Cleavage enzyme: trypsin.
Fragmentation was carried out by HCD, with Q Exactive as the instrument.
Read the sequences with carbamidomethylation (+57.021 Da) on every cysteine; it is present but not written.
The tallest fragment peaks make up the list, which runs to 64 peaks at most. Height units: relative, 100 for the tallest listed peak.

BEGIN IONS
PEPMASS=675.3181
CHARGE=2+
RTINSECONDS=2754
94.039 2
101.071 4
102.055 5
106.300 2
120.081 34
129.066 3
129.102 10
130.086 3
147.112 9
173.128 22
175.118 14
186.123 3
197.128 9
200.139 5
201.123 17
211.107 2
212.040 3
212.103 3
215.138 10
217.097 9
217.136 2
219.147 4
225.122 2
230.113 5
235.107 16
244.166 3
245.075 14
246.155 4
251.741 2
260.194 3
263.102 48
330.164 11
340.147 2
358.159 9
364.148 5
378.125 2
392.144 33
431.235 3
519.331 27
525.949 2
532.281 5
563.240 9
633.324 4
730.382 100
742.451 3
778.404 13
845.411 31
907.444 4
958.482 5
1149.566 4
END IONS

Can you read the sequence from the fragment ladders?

Since the precursor at m/z 675.3181 has charge 2+, its neutral mass is 1348.622 Da.

The y ions, taken from the C-terminus, build up from water plus a proton (19.018):
y1 175.118: +156.100 = R
y3 431.235: +256.117 = tentatively Q + Q
y4 532.281: +101.046 = T
y5 633.324: +101.043 = T
y6 730.382: +97.058 = P
y7 845.411: +115.029 = D
Spacing between the final y ion and MH+: 504.22 = an unresolved gap

b ladder as read from the N-terminus, with a proton (1.007) as the base:
b2 263.102: +262.095 = a gap, perhaps D + F, or M + M
b3 392.144: +129.042 = E

Given the precursor mass, the b ion at 392.144 and the y ion at 845.411 break bonds that are 113.08 apart: L/I

Result: [262.095 Da]ELDPTT[256.117 Da]R, incomplete where a mass is shown. Each L may be isoleucine.

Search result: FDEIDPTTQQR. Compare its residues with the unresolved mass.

- FD: calculated 262.095, observed 262.095
- QQ: calculated 256.117, observed 256.117
The whole peptide comes to 1348.626 Da, against 1348.622 measured.

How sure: 0.99
Annotation: y1 175.12, y3 431.24, y4 532.28, y5 633.32, y6 730.38, y7 845.41, b2 263.10, b3 392.14, a2 235.11, a3 364.15, int. TQ-H2O 212.10, int. TQ 230.11, int. DE 245.08, int. DEI-H2O 340.15, int. DEI 358.16, Q immonium 101.07, E immonium 102.06, F immonium 120.08